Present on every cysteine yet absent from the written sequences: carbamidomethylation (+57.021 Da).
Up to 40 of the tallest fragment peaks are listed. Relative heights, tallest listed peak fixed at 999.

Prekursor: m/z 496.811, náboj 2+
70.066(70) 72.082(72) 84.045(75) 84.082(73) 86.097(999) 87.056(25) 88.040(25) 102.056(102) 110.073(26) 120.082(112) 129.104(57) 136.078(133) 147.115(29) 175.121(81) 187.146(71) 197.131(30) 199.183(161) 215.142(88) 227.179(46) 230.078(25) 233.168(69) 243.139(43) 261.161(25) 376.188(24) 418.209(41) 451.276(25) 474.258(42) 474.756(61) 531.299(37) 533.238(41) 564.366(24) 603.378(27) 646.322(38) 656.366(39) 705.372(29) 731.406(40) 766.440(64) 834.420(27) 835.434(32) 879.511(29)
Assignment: LLYTLIEK
Probability correct: 50%
Not ruled out: none
Fragment ions: 84.045 E-H2O immonium; 84.082 K-NH3 immonium; 86.097 L/I immonium; 102.056 E immonium; 129.104 y1-H2O; 136.078 Y immonium; 147.115 y1; 187.146 internal-TL-CO; 197.131 internal-TL-H2O; 199.183 a2; 215.142 internal-TL; 227.179 b2; 243.139 internal-IE; 603.378 y5; 766.440 y6; 879.511 y7

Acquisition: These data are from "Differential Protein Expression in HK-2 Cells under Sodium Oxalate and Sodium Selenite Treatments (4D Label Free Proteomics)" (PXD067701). In terms of species, the sample is from Homo sapiens. Human proximal tubular HK-2 cells were exposed to sodium oxalate (with sodium selenite also studied) to investigate oxalate-induced injury and ferroptosis by label-free proteomics. These runs hold untreated HK-2 cells and sodium oxalate-treated cells, three replicates each. Recorded for this sample: strain: HK-2; material: cells. The peptides come from proteins digested with trypsin. Instrument = Q Exactive; fragmentation = HCD.